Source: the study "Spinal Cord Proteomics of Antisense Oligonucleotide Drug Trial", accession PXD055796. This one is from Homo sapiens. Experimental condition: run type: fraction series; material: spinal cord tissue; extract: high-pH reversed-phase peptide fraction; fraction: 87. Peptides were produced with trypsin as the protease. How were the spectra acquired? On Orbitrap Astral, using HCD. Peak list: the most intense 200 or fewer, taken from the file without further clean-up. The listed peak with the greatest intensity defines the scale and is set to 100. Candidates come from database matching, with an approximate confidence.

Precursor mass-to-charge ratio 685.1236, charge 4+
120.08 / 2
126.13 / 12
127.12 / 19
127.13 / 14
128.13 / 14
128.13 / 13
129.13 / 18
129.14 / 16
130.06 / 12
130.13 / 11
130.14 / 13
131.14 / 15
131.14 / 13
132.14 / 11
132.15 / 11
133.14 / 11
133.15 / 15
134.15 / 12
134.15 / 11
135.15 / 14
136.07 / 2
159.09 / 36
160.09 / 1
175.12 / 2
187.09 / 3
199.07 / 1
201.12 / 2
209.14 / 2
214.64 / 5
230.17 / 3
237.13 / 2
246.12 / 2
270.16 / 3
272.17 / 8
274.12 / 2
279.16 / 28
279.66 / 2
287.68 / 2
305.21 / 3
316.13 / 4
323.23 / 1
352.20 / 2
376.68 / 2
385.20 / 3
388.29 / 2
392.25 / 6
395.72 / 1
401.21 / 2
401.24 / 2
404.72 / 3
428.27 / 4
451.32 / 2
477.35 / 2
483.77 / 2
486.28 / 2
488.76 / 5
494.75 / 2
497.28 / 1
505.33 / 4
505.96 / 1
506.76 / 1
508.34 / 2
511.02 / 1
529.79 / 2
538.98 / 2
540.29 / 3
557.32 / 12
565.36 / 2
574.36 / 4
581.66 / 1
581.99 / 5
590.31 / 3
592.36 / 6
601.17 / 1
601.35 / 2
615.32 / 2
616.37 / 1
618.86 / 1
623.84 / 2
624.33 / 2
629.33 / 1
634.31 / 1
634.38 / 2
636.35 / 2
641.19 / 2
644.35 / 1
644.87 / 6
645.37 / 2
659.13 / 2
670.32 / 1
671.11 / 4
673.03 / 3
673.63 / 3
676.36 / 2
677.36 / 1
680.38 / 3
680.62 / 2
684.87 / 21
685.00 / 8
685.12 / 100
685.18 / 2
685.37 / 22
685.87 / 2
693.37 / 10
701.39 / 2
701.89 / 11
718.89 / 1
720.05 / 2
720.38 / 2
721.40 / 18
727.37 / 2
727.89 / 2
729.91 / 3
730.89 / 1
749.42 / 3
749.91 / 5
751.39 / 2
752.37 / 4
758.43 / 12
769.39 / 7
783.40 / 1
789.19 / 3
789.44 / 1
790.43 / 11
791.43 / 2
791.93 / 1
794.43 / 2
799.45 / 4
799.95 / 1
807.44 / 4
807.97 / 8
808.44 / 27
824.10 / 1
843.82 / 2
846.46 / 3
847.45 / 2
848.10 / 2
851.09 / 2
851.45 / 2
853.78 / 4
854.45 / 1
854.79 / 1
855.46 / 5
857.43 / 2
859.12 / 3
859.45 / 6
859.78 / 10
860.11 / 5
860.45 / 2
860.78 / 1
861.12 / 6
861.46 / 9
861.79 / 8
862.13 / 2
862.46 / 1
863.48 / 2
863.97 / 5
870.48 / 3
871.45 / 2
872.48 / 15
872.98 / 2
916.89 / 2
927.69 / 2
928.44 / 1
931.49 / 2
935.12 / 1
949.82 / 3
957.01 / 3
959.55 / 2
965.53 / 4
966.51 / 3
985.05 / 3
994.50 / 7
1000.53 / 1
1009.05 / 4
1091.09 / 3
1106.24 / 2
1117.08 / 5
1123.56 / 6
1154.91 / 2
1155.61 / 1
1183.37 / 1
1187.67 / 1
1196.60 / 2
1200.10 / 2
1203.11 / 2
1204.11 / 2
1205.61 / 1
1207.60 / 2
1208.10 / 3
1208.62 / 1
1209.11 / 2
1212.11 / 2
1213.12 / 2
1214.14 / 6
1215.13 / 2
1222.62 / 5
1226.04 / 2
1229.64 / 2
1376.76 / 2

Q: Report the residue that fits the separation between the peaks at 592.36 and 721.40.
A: Spacing 129.04 -> glutamate (E), residue mass 129.04.

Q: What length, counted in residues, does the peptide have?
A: Residues: 18.

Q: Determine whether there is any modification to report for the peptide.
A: Yes, it bears a TMTpro tag on the N-terminus and a TMTpro tag on K12.

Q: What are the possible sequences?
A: (+304.21)-SLSESWEVINSK(+304.21)PDERPR
Match confidence: firm
Competing matches: none

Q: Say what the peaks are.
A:
ion	m/z
y_1	175.12
y_2	272.17
y_3	428.27
y_3 2+	214.64
y_4	557.32
y_4 2+	279.16
y_6	769.39
y_6 2+	385.20
y_7 2+	601.35
y_7 3+	401.24
y_8 2+	644.87
y_9 2+	701.89
y_10 2+	758.43
y_10 3+	505.96
y_11 2+	807.97
y_11 3+	538.98
y_12 2+	872.48
y_12 3+	581.99
y_13 2+	965.53
y_14 2+	1009.05
y_14 3+	673.03
y_16 2+	1117.08
b_1	392.25
b_2	505.33
b_3	592.36
b_4	721.40
b_5	808.44
b_6	994.50
b_7	1123.56
b_8	1222.62
b_12 2+	985.05
b_14 2+	1091.09
b_15 2+	1155.61
y_4-NH3	540.29
y_4-H2O 2+	270.16
y_6-H2O	751.39
y_6-NH3	752.37
y_6-NH3 2+	376.68
y_8-NH3 2+	636.35
y_9-NH3 2+	693.37
y_10-H2O 2+	749.42
y_10-NH3 2+	749.91
y_11-NH3 2+	799.45
y_12-H2O 2+	863.48
y_12-NH3 2+	863.97
y_13-NH3 2+	957.01
y_14-NH3 2+	1000.53
b_3-H2O	574.36
b_5-H2O	790.43
a_6	966.51
precursor-H2O 4+	680.62
precursor 4+	685.12
LS internal	201.12
SW-CO internal	246.12
SW internal	274.12
WE internal	316.13
NSK(+304.21)-H2O internal	616.37
NSK(+304.21) internal	634.38
imm. W	159.09
tag ion	305.21
reporter ion	126.13
reporter ion	127.12
reporter ion	127.13
reporter ion	128.13
reporter ion	128.13
reporter ion	129.13
reporter ion	129.14
reporter ion	130.13
reporter ion	130.14
reporter ion	131.14
reporter ion	131.14
reporter ion	132.14
reporter ion	132.15
reporter ion	133.14
reporter ion	133.15
reporter ion	134.15
reporter ion	134.15
reporter ion	135.15
imm. W 13C	160.09
y_4 2+ 13C	279.66
y_8 2+ 13C	645.37
precursor 4+ 13C	685.37
b_5-H2O 13C	791.43
y_11-NH3 2+ 13C	799.95
y_12 2+ 13C	872.98

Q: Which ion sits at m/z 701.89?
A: mz=701.89; ion=y_9 2+; description=the last 9 residues (NSKPDERPR), charge 2+

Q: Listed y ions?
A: y1, y2, y3, y4, y6, y7, y8, y9, y10, y11, y12, y13, y14 and y16.

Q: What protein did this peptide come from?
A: Reticulophagy regulator 1 (RETREG1, Q9H6L5), residues 149 to 166.

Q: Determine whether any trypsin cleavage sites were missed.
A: No site was missed.